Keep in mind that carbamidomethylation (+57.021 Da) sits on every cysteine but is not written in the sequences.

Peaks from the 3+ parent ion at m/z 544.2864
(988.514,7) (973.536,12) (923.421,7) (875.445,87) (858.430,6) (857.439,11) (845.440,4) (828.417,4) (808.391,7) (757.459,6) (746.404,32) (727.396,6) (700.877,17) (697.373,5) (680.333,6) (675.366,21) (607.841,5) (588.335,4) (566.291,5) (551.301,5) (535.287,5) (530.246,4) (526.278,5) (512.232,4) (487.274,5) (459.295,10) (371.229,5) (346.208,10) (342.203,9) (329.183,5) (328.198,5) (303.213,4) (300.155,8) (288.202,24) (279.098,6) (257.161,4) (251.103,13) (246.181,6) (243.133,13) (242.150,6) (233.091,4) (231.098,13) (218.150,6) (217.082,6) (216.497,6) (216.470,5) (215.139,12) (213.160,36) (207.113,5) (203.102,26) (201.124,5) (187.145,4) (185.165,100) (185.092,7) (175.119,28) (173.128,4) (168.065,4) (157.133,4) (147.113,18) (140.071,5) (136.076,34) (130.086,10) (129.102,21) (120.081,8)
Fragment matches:
147.11	y1 +K
303.21	y2 +R
757.46	y6
973.54	y8 +SE
487.27	y8++
551.30	y9++ +Q
607.84	y10++ +L
700.88	y12++ +AD
231.10	b2 +TE
530.25	b5 +ADL
129.10	y1-H2O
130.09	y1-NH3
512.23	b5-H2O
203.10	a2
Likeliest peptide: TEADLQSENQVLRK
Est. probability: 0.99
Modified residues: none; Theoretical neutral mass: 1629.8322 Da; Precursor mass error: +3.2 ppm; Intensity explained: 19%; Protein match: [F-actin]-monooxygenase MICAL1 (Mical1, Q8VDP3); Protein positions: 1010-1023; Neutral mass: 1629.837 Da; Order not fixed by the main ion series: T1-E2, A3-D4, S7-E8, N9-L12
Probable second peptide in the scan: YDQNYDIR/2 at m/z 543.75, with y1 175.12, b2 279.10, y2 288.20, y4 566.29, y5 680.33, y6 808.39, y7 923.42

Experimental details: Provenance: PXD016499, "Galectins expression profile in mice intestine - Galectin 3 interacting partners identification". Taxonomy: Mus musculus. For digestion, trypsin was used. Fragmentation type: HCD.